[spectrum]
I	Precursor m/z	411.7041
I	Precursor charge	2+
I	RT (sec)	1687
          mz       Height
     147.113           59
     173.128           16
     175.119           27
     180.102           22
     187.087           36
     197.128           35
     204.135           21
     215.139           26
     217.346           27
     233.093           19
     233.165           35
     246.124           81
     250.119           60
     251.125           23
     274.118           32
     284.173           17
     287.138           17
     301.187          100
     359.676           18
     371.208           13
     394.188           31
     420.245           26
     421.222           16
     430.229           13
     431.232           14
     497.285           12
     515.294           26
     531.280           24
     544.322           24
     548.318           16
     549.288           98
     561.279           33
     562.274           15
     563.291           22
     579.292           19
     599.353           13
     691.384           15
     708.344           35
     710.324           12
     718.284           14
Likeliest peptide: SWESSVK [90%]
Mods: none
Mass error: +2.1 ppm
Bonds covered: 3 of 6
Protein match: Caprin family member 2 (CAPRIN2, A0A3Q1MWB6)
Taxon: Bos taurus
Residues the ladder does not order: S1-W2, S4-V6
Peaks accounted for: 147.113 [y1], 246.124 [a2], 274.118 [b2], 359.676 [y6-NH3 2+], 420.245 [y4], 531.280 [y5-H2O], 549.288 [y5]

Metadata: Sample organism: Bos taurus. Enzymatic digestion was performed using trypsin. Instrument: Q Exactive (fragmentation by HCD).